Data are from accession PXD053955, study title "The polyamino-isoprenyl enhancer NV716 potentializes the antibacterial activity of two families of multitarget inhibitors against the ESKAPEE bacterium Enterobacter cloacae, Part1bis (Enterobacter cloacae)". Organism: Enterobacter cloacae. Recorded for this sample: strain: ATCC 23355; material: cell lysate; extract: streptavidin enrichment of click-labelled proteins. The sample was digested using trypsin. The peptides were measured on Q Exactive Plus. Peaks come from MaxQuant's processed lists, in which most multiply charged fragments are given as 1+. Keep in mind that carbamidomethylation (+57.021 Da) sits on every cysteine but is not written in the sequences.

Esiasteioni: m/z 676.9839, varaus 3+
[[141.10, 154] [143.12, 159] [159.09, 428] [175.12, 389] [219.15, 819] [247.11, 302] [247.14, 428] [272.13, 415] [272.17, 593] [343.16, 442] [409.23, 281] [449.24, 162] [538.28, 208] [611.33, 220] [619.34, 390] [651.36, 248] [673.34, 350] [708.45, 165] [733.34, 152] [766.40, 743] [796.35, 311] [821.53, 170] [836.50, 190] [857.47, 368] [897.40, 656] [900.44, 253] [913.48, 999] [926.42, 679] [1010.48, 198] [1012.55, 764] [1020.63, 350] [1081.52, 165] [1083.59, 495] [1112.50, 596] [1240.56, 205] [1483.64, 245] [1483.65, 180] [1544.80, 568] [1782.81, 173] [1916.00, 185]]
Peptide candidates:
#1 FVLWNEQWCDIEHPR - 99%
PTMs: only the fixed ones | Formula: C93H129N25O25S | Mass error: -0.7 ppm | Bond coverage: 10 of 14 | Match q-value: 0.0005 | Measured neutral mass: 2027.930 Da
Fragment ions: 219.15 = a2, 926.42 = y7, 1112.50 = y8, 272.17 = y2, 159.09 = Imm-W, 247.14 = b2, 175.12 = y1, 409.23 = y3, 651.36 = y5, 1483.64 = y11, 538.28 = y4, 1240.56 = y9, 1782.81 = y13